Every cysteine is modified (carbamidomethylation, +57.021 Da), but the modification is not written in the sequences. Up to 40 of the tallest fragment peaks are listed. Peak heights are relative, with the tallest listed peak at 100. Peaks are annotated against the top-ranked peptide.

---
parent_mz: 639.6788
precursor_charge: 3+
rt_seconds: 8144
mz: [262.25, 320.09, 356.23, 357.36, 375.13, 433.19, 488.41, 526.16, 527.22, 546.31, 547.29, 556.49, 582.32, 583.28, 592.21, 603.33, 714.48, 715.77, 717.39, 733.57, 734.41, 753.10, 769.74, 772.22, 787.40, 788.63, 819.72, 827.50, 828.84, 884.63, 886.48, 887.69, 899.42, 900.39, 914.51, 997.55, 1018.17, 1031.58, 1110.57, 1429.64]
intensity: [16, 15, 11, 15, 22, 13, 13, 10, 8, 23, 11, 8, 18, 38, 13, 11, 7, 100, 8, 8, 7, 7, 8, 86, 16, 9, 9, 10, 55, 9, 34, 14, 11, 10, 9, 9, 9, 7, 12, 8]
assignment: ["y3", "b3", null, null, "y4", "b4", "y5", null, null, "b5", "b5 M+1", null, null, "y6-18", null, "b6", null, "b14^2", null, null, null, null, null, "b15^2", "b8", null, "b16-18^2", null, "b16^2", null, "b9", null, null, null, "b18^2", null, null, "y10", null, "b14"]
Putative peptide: DFGLIGLAVMGQNLILN(deam)GA
ID confidence: highly likely
Alternative assignments: DFGLIGLAVMGQ(deam)NLILNGA (less likely)
Mods: deamidation on N17 | Elemental formula: C86H141N21O26S | Monoisotopic mass: 1916.0077 Da | Precursor mass error: +3.6 ppm | Share of listed intensity explained: 69% | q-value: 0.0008 | Protein: 6-phosphogluconate dehydrogenase, decarboxylating (SPBC660.16, P78812) | Neutral mass: 1916.015 Da

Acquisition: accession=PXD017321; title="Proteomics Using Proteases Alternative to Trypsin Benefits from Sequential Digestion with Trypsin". This sample is of Schizosaccharomyces pombe OY26 origin. Sample conditions: strain: oy26; material: whole cell lysate; extract: in-gel digest with AspN. Protease used: Asp-N. Instrument: LTQ Orbitrap Elite (fragmentation by CID). Fragments were measured at unit resolution, so match them within 0.5 m/z.